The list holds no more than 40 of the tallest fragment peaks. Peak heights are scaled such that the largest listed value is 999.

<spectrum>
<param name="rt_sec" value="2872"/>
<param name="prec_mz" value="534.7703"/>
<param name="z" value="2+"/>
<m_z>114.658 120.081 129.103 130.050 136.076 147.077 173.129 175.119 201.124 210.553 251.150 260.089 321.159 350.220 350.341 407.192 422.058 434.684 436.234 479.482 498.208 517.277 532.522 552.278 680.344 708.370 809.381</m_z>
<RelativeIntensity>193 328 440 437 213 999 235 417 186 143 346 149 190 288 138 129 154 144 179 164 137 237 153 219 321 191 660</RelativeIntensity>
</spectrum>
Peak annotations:
y1-17: 130.050
y1: 147.077
b2: 251.150
b3: 350.220
b5: 552.278
b6: 680.344
b7: 809.381
Suggested sequence: IHVSDQELQ
Estimated probability: 0.99
Modified residues: none | Elemental formula: C45H73N13O17 | Monoisotopic mass: 1067.5247 Da | Error: +1.2 ppm | Matched intensity: 44% | Backbone bonds with an ion: 6 of 8 | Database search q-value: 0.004 | Residues the ladder does not order: I1-H2, S4-D5

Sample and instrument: Taxonomy: Mus musculus. Digestion of the proteins employed trypsin. Acquired on Orbitrap Exploris 480 with HCD.